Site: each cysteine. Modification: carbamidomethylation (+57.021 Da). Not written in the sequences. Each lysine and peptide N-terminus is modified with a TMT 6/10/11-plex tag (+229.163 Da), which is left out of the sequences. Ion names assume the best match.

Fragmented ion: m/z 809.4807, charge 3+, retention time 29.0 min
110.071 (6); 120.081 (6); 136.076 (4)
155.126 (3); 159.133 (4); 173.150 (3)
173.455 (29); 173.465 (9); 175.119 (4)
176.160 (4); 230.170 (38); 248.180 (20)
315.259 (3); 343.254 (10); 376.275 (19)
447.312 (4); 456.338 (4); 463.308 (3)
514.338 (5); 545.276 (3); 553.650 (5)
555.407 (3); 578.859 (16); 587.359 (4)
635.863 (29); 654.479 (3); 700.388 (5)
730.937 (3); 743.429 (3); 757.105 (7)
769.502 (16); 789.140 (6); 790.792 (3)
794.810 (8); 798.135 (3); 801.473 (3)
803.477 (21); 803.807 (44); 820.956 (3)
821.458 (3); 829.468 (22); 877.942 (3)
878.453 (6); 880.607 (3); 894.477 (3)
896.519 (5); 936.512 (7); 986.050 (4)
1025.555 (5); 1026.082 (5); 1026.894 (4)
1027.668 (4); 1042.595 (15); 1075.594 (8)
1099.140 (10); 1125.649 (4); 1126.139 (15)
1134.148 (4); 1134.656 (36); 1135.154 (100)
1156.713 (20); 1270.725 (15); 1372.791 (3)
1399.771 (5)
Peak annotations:
imm(F)	120.081
intact tag	230.170
a1+	315.259
b1+	343.254
y1+	376.275
b2+	456.338
b6++	463.308
y4++	514.338
b3+	555.407
y5++	578.859
b9++	635.863
b4+	654.479
b10++	700.388
b5+	769.502
parent-H2O+++	803.477
parent-NH3+++	803.807
y9-NH3++	820.956
y9-NH3++ M+1	821.458
y9++	829.468
y3+	880.607
y11++	936.512
y12++	986.050
b13++	1026.082
y4+	1027.668
y13++	1042.595
y5+	1156.713
b9+	1270.725
y7+	1372.791
b10+	1399.771
Shortlist:
1. LLVVDRETDEFFKK (prob. 99%)
Mods: only the fixed ones | Error: +0.6 ppm | Cleavages seen: 11 of 13 | Organism: Homo sapiens | Order taken from the database: T8-D9, F12-K13

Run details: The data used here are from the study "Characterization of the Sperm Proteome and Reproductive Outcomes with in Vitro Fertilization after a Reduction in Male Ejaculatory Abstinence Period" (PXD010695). The material is from Homo sapiens. Conditions of this sample: material: sperm from semen; clinical group: normal. Peptides were produced with trypsin as the protease. Instrument: Orbitrap Fusion, HCD.